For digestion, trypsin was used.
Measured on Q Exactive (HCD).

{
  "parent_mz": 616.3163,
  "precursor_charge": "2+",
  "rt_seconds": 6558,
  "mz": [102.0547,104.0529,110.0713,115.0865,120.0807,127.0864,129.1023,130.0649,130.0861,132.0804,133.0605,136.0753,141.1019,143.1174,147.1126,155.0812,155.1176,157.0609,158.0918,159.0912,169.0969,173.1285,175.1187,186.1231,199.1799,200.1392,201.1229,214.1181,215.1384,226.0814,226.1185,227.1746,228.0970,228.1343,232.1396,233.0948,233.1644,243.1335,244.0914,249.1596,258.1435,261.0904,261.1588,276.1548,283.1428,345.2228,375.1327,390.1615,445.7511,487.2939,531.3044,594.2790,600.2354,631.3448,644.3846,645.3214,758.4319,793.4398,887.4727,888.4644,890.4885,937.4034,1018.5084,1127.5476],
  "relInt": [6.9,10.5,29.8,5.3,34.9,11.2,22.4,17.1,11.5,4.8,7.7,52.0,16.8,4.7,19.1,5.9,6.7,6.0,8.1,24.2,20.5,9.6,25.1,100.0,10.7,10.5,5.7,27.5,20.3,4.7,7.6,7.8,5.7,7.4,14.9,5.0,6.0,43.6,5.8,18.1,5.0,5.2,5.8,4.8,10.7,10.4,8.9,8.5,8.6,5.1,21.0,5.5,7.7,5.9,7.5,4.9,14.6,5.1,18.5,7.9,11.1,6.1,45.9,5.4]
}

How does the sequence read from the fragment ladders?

The precursor's neutral mass is 1230.618 Da, given m/z 616.3163 and charge 2+.

y ladder from the C-terminus, baseline water + proton = 19.018:
y1 175.1187: +156.1009 = R
y2 232.1396: +57.0209 = G
y3 345.2228: +113.0832 = L/I
y4 531.3044: +186.0816 = W
y5 644.3846: +113.0802 = L/I
y6 758.4319: +114.0473 = N
y7 887.4727: +129.0408 = E
y8 1018.5084: +131.0357 = M
Last y -> MH+ (whole peptide): 213.12 = tentatively G + R, or N + V, order unknown

Sequence with mass gaps: <213.12>MENLWLGR. Any L could be I.

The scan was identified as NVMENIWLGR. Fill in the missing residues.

The gap of 213.12 is NV, calculated 213.111.
Calculated mass 1230.618 Da; observed 1230.618 Da.

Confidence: firm, 99%
Assigned peaks:
  102.05 imm(E)
  104.05 imm(M)
  158.09 y1-NH3
  159.09 imm(W)
  175.12 y1
  186.12 a2
  214.12 b2
  232.14 y2
  345.22 y3
  375.13 int. MEN
  531.30 y4
  644.38 y5
  758.43 y6
  887.47 y7
  1018.51 y8